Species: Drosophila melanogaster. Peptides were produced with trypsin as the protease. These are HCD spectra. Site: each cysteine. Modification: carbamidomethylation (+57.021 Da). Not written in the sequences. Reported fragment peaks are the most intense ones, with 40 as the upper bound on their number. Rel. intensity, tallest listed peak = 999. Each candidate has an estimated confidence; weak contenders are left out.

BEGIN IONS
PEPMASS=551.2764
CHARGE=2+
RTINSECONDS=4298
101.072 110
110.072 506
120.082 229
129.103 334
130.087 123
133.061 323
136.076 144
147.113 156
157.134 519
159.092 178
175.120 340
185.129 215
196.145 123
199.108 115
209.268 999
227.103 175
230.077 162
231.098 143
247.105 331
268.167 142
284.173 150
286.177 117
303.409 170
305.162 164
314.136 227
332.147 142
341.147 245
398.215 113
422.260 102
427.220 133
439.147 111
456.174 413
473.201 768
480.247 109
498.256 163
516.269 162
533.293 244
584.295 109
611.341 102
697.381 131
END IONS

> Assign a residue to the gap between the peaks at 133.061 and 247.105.
For a gap of 114.044, the match is asparagine (N), with residue mass 114.043.

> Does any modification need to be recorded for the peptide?
None.

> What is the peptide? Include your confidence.
AITETLPENN
Confidence in the match: 99%

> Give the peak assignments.
ion	m/z
y4	473.201
a2	157.134
y4-NH3	456.174
y2	247.105
y1	133.061
internal PEN	341.147
internal TET-H2O	314.136
b2	185.129
b5-H2O	498.256
y2-NH3	230.077
b5	516.269
internal TET	332.147
b3-H2O	268.167
b3	286.177
b6-H2O	611.341

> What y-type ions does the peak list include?
y1, y2 and y4.